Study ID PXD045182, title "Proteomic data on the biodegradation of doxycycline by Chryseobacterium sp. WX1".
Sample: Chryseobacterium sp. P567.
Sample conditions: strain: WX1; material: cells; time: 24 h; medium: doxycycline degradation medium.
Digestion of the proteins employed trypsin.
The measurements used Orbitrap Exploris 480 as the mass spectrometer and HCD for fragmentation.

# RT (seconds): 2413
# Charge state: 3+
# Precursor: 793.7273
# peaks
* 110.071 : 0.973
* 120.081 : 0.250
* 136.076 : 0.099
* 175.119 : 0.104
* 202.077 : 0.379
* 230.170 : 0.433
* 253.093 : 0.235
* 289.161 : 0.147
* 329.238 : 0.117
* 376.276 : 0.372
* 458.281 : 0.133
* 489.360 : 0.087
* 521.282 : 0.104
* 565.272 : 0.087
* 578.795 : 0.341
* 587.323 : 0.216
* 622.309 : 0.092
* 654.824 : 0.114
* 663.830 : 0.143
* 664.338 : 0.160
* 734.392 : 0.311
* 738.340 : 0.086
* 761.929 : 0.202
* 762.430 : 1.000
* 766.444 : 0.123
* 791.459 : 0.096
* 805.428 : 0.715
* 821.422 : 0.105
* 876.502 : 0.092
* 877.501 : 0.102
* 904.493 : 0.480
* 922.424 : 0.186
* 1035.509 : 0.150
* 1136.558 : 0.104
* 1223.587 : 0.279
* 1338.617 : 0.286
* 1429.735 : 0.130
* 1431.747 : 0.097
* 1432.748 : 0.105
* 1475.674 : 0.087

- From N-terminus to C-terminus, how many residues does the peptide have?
  Peptide length = 18 residues.

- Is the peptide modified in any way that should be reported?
  Yes, it carries a TMT 6/10/11-plex tag on the N-terminus and deamidation on N8.

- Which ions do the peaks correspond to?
  110.071 is imm. H, 120.081 is imm. F, 175.119 is y1, 230.170 is tag ion, 253.093 is int. HN[Deamidated], 289.161 is y2, 458.281 is b2, 521.282 is b7 2+, 565.272 is y4, 578.795 is b8 2+, 587.323 is b3, 622.309 is b9 2+, 663.830 is b10-H2O 2+, 664.338 is y5, 734.392 is b4, 738.340 is y12 2+, 805.428 is b5, 876.502 is a6, 877.501 is a6 isotope, 904.493 is b6, 922.424 is y7, 1035.509 is y8, 1136.558 is y9, 1223.587 is y10, 1338.617 is y11, 1475.674 is y12

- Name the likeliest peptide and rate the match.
  [TMT6plex]-LDEFAVHN[Deamidated]STLEEVFENR (secure, 99%)